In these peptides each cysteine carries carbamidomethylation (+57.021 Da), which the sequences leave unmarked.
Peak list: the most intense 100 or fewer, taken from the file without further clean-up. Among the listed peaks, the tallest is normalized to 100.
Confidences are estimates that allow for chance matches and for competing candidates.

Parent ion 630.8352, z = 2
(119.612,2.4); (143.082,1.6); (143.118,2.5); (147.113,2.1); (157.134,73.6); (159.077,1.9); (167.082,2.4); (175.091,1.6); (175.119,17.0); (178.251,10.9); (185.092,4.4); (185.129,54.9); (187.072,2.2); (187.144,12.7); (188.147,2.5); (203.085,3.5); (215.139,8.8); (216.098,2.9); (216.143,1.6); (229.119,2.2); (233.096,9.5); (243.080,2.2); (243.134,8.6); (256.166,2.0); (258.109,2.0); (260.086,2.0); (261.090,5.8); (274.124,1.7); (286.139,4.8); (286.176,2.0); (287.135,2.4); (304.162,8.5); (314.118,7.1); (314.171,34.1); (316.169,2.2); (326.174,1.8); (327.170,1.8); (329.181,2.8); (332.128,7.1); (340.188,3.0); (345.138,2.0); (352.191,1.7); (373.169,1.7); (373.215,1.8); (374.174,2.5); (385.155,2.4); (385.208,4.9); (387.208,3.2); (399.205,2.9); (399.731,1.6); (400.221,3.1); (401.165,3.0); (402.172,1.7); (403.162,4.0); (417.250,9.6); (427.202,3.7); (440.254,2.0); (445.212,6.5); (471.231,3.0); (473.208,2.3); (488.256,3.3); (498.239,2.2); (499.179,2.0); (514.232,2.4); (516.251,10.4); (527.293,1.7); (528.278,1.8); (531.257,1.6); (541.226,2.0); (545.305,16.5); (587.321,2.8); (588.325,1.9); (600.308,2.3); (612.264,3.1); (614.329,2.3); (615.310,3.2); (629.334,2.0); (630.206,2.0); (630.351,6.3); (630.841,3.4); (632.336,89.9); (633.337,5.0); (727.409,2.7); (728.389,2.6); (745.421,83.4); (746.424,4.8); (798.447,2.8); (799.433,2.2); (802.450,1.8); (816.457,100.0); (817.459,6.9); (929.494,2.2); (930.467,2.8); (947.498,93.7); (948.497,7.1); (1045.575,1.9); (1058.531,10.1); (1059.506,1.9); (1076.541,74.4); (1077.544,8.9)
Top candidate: ALEMALSQIER, 0.99
Modified residues: none; Monoisotopic mass: 1259.6544 Da; Share of listed intensity explained: 76%; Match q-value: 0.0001; Order not fixed by the main ion series: A1-L2, L6-S7
Interpreted peaks:
- y1, 175.119
- y2, 304.162
- y3, 417.250
- y4, 545.305
- y6, 745.421
- y6^2, 373.215
- y7, 816.457
- y8, 947.498
- y9, 1076.541
- b2, 185.129
- b3, 314.171
- b4, 445.212
- b5, 516.251
- y2-NH3, 287.135
- y3-NH3, 400.221
- y4-H2O, 527.293
- y4-NH3, 528.278
- y5-H2O, 614.329
- y5-NH3, 615.310
- y6-H2O, 727.409
- y6-NH3, 728.389
- y7-H2O, 798.447
- y7-NH3, 799.433
- y7-H2O^2, 399.731
- y8-H2O, 929.494
- y8-NH3, 930.467
- y9-H2O, 1058.531
- y9-NH3, 1059.506
- b4-H2O, 427.202
- b5-H2O, 498.239
- a2, 157.134
- a3, 286.176
- a5, 488.256
- int(MA-CO), 175.091
- int(MA), 203.085
- int(LE-CO), 215.139
- int(SQ), 216.098
- int(EM-CO), 233.096
- int(EM-H2O), 243.080
- int(LE), 243.134
- int(EM), 261.090
- int(EMA-H2O), 314.118
- int(MAL), 316.169
- int(LSQ), 329.181
- int(EMA), 332.128
- int(LEM), 374.174
- int(LE-CO)+i, 216.143
- y6+i, 746.424
- y7+i, 817.459
- y8+i, 948.497
- y9+i, 1077.544

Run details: The specimen is from Moorella thermoacetica ATCC 39073. Sample details: strain: ATCC 39073. The peptides come from proteins digested with trypsin. The fragmentation method was HCD, and the measurements were made on Orbitrap Fusion Lumos.